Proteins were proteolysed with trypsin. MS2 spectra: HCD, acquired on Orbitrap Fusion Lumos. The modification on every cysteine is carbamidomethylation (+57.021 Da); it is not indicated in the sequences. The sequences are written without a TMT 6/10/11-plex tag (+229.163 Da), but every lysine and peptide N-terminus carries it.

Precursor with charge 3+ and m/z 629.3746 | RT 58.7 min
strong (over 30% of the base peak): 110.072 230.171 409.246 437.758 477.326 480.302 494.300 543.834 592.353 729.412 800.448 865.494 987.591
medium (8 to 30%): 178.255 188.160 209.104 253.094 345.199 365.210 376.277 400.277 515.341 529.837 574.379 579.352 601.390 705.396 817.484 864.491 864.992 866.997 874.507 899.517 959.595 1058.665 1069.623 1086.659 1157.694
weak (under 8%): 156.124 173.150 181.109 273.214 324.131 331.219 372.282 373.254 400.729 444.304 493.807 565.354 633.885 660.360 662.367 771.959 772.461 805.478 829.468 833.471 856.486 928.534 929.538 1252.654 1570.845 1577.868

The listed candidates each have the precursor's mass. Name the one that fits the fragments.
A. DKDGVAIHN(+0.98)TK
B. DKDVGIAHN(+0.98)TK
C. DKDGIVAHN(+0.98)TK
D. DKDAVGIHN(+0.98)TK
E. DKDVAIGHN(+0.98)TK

Candidate C. Matched b and y ions stand at 14 for A, 16 for B, 21 for C, 15 for D and 15 for E.

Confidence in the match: confident
What each peak is: y(2) 477.326; y(3) 592.353; cleaved tag 230.171; b(3)++ 409.246; immonium H 110.072; b(5)++ 494.300; b(4)++ 437.758; b(6)++ 543.834; y(5) 800.448; y(4) 729.412; b(5) 987.591; b(7)++ 579.352; b(9)++ 705.396; y(1) 376.277; y(4)++ 365.210; a(5) 959.595; b(6) 1086.659; b(3) 817.484; b(4) 874.507; int. HN(+0.98) 253.094; b(7) 1157.694; b(1) 345.199; y(6) 899.517; y(8) 1069.623; int. AH 209.104; a(6) 1058.665; int. AHN(+0.98) 324.131; int. AH-CO 181.109; y(5)++ 400.729